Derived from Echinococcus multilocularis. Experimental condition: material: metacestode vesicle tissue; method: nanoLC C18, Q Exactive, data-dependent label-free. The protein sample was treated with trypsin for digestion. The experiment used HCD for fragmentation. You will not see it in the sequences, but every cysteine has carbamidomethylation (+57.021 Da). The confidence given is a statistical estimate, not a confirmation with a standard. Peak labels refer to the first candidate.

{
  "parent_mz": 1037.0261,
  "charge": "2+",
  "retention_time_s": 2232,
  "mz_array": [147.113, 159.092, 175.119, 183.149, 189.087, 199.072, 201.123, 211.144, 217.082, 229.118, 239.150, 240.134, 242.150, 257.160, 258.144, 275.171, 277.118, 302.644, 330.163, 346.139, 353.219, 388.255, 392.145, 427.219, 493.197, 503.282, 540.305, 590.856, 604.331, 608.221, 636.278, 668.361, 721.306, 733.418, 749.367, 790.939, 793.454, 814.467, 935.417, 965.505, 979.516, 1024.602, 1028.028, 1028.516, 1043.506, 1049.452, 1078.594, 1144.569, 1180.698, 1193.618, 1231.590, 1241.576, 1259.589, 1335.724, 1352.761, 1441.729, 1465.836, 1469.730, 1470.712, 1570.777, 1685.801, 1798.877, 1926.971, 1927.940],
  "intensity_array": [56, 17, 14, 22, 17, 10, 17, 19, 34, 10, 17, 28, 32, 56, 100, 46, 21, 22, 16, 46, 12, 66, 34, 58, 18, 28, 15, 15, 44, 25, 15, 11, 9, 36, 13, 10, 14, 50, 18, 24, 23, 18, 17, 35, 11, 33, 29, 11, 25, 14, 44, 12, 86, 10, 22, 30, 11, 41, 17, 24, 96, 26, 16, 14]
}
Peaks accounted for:
147.11	y1 +K
275.17	y2 +Q
388.26	y3 +L
503.28	y4 +D
604.33	y5 +T
814.47	y7 +PI
1024.60	y9 +PL
1180.70	y10 +R
590.86	y10(2+)
1352.76	y12 +GD
1465.84	y13 +L
733.42	y13(2+)
790.94	y14(2+) +D
979.52	y17(2+) +TFE
217.08	b2 +DT
493.20	b4 +FE
608.22	b5 +D
721.31	b6 +L
1049.45	b9 +GDR
1259.59	b11 +PL
1469.73	b13 +PI
1570.78	b14 +T
1685.80	b15 +D
1798.88	b16 +L
257.16	y2-18
258.14	y2-17
1335.72	y12-17
668.36	y12-17(2+)
199.07	b2-18
346.14	b3-18
1241.58	b11-18
189.09	a2
1231.59	a11
1441.73	a13
1028.03	precursor-18(2+)
1028.52	precursor-17(2+)
183.15	internal PL-28
201.12	internal DL-28
211.14	internal PL
229.12	internal DL
242.15	internal LQ
277.12	internal FE
330.16	internal ITD
392.15	internal FED
427.22	internal PITD
540.31	internal PITDL
Possible sequences:
1) DTFEDLGDRPLPITDLQK (confidence 99%)
PTMs: none
Monoisotopic mass: 2072.0426 Da
Error: -2.4 ppm
Cleavages seen: 13 of 17
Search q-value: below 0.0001
From protein: arginine--tRNA ligase (EmuJ_000348100, A0A068XVN0)
Residues: 255-272
Species: Echinococcus multilocularis